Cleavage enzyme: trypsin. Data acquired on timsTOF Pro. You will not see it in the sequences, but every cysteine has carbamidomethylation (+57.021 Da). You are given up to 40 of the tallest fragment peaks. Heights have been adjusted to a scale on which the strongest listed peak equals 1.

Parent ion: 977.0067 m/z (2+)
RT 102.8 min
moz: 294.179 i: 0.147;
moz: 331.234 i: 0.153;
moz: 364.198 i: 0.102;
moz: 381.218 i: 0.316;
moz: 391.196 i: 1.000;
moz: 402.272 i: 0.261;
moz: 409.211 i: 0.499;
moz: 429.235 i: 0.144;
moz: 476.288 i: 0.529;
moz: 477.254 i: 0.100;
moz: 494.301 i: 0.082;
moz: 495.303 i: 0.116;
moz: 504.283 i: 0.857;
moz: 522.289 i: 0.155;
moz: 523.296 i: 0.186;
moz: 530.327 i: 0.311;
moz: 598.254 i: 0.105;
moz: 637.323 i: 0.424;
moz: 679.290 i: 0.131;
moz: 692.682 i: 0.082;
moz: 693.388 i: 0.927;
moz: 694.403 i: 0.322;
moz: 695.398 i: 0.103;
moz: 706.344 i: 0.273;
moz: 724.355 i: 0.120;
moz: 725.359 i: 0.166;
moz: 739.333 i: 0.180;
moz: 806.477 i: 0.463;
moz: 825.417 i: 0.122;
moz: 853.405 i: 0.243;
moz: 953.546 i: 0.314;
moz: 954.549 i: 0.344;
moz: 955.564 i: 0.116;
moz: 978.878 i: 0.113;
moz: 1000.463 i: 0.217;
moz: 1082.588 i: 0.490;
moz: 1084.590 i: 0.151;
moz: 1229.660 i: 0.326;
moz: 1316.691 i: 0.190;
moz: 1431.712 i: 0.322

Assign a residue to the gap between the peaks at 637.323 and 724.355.
The gap amounts to 87.032; the matching residue is serine (S) at residue mass 87.032.

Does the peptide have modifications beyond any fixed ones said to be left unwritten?
Yes. On the peptide: cyclisation to pyroglutamate on the N-terminus.

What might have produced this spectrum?
(-17.03)-QPLSIDSFEFLYQALAK, probability 99%

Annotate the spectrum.
331.23 [y3], 402.27 [y4], 530.33 [y5], 693.39 [y6], 806.48 [y7], 953.55 [y8], 1082.59 [y9], 1229.66 [y10], 1316.69 [y11], 1431.71 [y12], 409.21 [b4], 522.29 [b5], 637.32 [b6], 724.36 [b7], 1000.46 [b9], 391.20 [b4-18], 504.28 [b5-18], 706.34 [b7-18], 853.41 [b8-18], 294.18 [a3], 494.30 [a5], 429.24 [internal LSID], 954.55 [y8 isotope]

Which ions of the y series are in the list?
y3, y4, y5, y6, y7, y8, y9, y10, y11 and y12.

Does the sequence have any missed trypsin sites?
No missed cleavages.

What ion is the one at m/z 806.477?
Peak m/z 806.477 -> y7: the last 7 residues (LYQALAK), charge 1+.

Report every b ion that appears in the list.
b4, b5, b6, b7 and b9.